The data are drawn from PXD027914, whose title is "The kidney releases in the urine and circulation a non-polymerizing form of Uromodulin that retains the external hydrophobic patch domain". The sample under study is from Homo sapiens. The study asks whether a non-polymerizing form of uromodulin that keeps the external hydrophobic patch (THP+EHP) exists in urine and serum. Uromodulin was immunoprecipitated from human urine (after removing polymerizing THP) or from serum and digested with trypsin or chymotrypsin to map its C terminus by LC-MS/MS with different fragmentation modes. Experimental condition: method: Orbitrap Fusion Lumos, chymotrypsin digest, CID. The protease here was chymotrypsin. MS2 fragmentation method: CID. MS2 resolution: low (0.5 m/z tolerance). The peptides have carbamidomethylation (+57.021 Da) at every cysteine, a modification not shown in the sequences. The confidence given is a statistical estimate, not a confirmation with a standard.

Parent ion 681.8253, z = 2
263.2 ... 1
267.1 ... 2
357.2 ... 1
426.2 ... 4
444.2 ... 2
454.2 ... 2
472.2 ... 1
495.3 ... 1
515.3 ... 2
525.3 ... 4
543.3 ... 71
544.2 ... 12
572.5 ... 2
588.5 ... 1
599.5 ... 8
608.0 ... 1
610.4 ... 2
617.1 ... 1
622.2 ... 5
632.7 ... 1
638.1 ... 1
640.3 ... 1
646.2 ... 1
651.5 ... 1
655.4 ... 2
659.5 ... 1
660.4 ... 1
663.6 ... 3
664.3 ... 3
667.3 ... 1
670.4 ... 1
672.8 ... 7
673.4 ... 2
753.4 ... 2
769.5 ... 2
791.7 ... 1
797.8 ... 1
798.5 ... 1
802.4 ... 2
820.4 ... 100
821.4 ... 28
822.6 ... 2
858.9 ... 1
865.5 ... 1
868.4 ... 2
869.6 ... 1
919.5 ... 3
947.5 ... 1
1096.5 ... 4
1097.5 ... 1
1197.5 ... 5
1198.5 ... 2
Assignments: y7 (820.4), b6 (543.3), y7 M+1 (821.4), b6 M+1 (544.2), precursor-H2O++ (672.8), b12 (1197.5), b7-H2O (622.2), b5-H2O (426.2), b6-H2O (525.3), b11 (1096.5), y8 (919.5), b5 (444.2), b9 (868.4), b8 (753.4), a6 (515.3), y5 (610.4), b12 M+1 (1198.5), b11 M+1 (1097.5), b9 M+1 (869.6)
Likeliest peptide: AADADVPLDDLTF
Confidence: almost certain
Chemical formula: C60H91N13O23
Precursor error: +0.7 ppm
Explained intensity: 83%
Cleavages seen: 6 of 12
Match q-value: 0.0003
From protein: FRAS1-related extracellular matrix protein 2 (FREM2, Q5SZK8)
Neutral mass: 1361.636 Da
Cleavage: one end was not made by the enzyme